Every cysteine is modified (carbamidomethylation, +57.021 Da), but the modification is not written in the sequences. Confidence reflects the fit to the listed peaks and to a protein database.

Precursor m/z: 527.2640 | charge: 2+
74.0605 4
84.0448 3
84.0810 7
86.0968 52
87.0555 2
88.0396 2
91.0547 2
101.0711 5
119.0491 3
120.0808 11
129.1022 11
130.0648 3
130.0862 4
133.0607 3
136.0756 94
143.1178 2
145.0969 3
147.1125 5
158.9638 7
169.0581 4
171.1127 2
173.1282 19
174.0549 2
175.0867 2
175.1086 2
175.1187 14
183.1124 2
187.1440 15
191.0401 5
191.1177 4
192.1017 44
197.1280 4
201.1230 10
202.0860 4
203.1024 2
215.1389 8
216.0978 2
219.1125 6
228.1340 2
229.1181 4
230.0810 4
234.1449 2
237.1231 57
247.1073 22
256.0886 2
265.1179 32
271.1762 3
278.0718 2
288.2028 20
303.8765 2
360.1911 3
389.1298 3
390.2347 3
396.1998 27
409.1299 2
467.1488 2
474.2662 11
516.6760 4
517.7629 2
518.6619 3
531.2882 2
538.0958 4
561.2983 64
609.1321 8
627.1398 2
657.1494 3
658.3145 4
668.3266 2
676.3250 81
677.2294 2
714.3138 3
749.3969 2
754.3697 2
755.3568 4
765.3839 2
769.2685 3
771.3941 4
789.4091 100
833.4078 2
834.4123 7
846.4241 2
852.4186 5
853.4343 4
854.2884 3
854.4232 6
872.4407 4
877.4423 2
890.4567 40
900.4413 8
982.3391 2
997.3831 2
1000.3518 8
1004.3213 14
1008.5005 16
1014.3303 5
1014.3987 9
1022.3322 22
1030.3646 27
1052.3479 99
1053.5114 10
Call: YTLDSGEIR, probability 0.99
PTMs: none; Molecular formula: C45H72N12O17; Precursor mass error: -0.4 ppm; Share of listed intensity explained: 56%; Bond coverage: 7 of 8; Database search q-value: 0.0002; Protein's organism: Nitrososphaera viennensis; Precursor neutral mass: 1052.513 Da
Matched peaks: 74.0605 -> imm T, 84.0448 -> imm E-H2O, 86.0968 -> imm L/I, 88.0396 -> imm D, 136.0756 -> imm Y, 175.1187 -> y1+, 187.1440 -> int TL-CO, 197.1280 -> int TL-H2O, 201.1230 -> int LD-CO, 215.1389 -> int TL, 229.1181 -> int LD, 237.1231 -> a2+, 247.1073 -> b2-H2O+, 265.1179 -> b2+, 271.1762 -> y2-NH3+, 288.2028 -> y2+, 360.1911 -> b3-H2O+, 389.1298 -> int DSGE, 474.2662 -> y4+, 561.2983 -> y5+, 658.3145 -> y6-H2O+, 676.3250 -> y6+, 771.3941 -> y7-H2O+, 789.4091 -> y7+, 872.4407 -> y8-H2O+, 890.4567 -> y8+

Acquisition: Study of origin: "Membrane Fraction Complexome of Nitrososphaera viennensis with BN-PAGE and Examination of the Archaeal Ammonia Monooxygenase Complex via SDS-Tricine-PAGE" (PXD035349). This sample is of Nitrososphaera viennensis EN76 origin. Experimental condition: strain: EN76; material: membrane fraction; medium: freshwater medium with ammonium chloride and pyruvate; setting: continuous bioreactor culture; extract: n-dodecyl-beta-D-maltoside solubilised membrane proteins, gel bands. The protein sample was treated with trypsin for digestion. Source instrument: Q Exactive HF. Processing: isotope clusters collapsed and converted to charge 1; other peaks left as measured.